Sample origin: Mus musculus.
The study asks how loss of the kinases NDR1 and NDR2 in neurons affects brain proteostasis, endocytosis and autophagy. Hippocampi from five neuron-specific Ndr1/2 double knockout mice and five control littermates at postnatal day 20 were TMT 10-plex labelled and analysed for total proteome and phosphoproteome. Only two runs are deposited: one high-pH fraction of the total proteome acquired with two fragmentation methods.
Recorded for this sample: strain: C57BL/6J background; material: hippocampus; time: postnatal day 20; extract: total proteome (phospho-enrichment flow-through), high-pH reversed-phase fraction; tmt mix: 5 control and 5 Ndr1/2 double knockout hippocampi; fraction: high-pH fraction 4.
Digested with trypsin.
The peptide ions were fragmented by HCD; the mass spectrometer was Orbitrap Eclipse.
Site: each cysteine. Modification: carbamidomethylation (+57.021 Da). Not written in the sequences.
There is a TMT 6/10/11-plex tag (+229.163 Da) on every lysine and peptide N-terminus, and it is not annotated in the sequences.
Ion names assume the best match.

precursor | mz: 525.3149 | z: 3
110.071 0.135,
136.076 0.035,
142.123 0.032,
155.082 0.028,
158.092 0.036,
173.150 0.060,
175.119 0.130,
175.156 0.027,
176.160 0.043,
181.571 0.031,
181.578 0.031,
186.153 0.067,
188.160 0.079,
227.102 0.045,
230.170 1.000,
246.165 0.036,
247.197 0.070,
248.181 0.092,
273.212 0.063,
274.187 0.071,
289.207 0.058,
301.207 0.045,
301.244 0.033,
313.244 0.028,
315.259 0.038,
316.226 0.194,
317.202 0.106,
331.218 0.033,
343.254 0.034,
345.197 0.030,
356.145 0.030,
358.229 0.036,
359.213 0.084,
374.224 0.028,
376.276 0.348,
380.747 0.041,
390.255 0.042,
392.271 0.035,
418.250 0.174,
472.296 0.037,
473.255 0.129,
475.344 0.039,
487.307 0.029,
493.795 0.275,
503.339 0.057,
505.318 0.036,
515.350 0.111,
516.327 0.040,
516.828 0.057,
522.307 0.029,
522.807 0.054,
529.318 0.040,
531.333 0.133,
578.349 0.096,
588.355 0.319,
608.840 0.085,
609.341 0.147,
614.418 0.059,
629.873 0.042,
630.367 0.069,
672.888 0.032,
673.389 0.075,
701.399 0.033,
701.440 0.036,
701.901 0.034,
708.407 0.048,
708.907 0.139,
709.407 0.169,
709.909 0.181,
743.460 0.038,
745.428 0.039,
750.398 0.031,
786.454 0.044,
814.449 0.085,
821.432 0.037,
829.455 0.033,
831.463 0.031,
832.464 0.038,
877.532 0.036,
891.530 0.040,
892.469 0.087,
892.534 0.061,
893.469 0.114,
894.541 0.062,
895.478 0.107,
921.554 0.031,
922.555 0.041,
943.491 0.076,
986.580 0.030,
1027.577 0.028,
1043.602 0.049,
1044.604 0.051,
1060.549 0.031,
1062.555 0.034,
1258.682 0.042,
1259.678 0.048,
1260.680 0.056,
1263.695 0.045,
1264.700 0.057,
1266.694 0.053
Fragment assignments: 376.276 is y1 +K | 316.226 is y3++ +VR | 380.747 is y4++ +E | 986.580 is y6 +PE | 493.795 is y6++ | 1043.602 is y7 +G | 522.307 is y7++ | 317.202 is b1 +S | 418.250 is b2 +T | 531.333 is b3 +L | 588.355 is b4 +G | 814.449 is b6 +PE | 943.491 is b7 +E | 515.350 is y2-NH3 | 614.418 is y3-NH3 | 743.460 is y4-NH3 | 289.207 is a1 | 390.255 is a2 | 503.339 is a3 | 786.454 is a6 | 356.145 is int(PEE) | 230.170 is tag ion | 1044.604 is y7 isotope
Call: STLGPEEVRK - 99%
Mods: only the fixed ones
Formula: C63[13C]8H122N16[15N]2O21
Precursor error: -0.8 ppm
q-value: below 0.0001
From protein: HEAT repeat-containing protein 5B (Heatr5b, Q8C547)
Stretches of unproven order: P5-E6, V8-R9